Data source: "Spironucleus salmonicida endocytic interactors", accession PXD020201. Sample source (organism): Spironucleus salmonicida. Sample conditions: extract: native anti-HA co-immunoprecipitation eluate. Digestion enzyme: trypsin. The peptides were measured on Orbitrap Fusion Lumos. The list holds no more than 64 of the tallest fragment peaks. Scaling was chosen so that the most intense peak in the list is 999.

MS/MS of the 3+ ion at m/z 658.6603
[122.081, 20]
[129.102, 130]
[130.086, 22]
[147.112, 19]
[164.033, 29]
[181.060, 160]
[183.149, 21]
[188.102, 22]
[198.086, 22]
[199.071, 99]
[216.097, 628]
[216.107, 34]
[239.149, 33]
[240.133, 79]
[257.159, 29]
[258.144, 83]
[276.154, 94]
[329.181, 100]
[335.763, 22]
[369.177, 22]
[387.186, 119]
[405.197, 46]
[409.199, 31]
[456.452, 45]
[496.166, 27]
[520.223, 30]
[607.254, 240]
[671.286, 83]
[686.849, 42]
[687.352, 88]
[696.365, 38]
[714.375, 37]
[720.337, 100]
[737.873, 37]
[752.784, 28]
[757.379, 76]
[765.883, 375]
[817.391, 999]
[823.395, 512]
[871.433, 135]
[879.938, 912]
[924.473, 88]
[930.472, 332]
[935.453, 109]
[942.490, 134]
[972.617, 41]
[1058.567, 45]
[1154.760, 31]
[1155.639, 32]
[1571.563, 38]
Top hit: SQLDGTGEQKLPISDEEK
Confidence: secure
Modified residues: none; Formula: C82H136N22O34; Precursor neutral mass: 1972.959 Da; Stretches of unproven order: S1-Q2, G5-T6, G7-Q9
Fragment ions:
| m/z | ion |
|---|---|
| 129.102 | y1-H2O |
| 130.086 | y1-NH3 |
| 147.112 | y1 |
| 188.102 | a2 |
| 198.086 | b2-H2O |
| 199.071 | b2-NH3 |
| 216.097 | b2 |
| 257.159 | int(QK) |
| 258.144 | y2-H2O |
| 276.154 | y2 |
| 329.181 | b3 |
| 387.186 | y3-H2O |
| 405.197 | y3 |
| 409.199 | y7²⁺ |
| 520.223 | y4 |
| 607.254 | y5 |
| 671.286 | int(PISDEE) |
| 686.849 | y12²⁺ |
| 720.337 | y6 |
| 765.883 | y14²⁺ |
| 817.391 | y7 |
| 823.395 | y15²⁺ |
| 879.938 | y16²⁺ |
| 930.472 | y8 |
| 935.453 | y17-NH3²⁺ |
| 1058.567 | y9 |